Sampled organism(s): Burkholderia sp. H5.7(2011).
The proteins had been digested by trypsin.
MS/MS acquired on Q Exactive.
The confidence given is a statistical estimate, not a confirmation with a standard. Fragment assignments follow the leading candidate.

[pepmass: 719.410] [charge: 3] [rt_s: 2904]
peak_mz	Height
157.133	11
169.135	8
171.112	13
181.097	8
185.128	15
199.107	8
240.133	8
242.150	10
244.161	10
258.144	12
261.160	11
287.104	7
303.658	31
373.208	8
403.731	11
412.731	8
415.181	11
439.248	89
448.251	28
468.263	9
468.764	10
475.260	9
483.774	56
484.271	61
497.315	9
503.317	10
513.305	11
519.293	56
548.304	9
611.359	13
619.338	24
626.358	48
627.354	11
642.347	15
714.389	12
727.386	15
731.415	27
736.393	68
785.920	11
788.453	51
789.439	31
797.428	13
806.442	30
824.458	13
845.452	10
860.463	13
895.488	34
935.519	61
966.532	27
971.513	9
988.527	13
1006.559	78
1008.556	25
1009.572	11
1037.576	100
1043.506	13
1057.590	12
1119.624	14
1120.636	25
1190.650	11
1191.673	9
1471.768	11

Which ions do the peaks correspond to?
[(503.317, "y4"), (788.453, "y7 +GLD"), (935.519, "y8 +F"), (468.263, "y8²⁺"), (1006.559, "y9 +A"), (1119.624, "y10 +L"), (497.315, "b4"), (626.358, "b5 +E"), (824.458, "b7 +PT"), (412.731, "b7²⁺"), (895.488, "b8 +A"), (448.251, "b8²⁺"), (966.532, "b9 +A"), (483.774, "b9²⁺"), (1037.576, "b10 +A"), (519.293, "b10²⁺"), (611.359, "b12²⁺ +LA"), (258.144, "y2-H2O"), (988.527, "y9-H2O"), (806.442, "b7-H2O"), (403.731, "b7-H2O²⁺"), (439.248, "b8-H2O²⁺"), (475.260, "b9-NH3²⁺"), (1009.572, "a10"), (157.133, "internal-AL-CO"), (171.112, "internal-GL"), (181.097, "internal-PT-H2O"), (185.128, "internal-AL"), (199.107, "internal-PT"), (468.764, "y8²⁺ 13C")]

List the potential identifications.
#1 RIINEPTAAALAFGLDKVEK | 99%

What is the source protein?
Chaperone protein DnaK (dnaK, A0A0J5XDH5, Burkholderia cepacia), residues 167 to 186.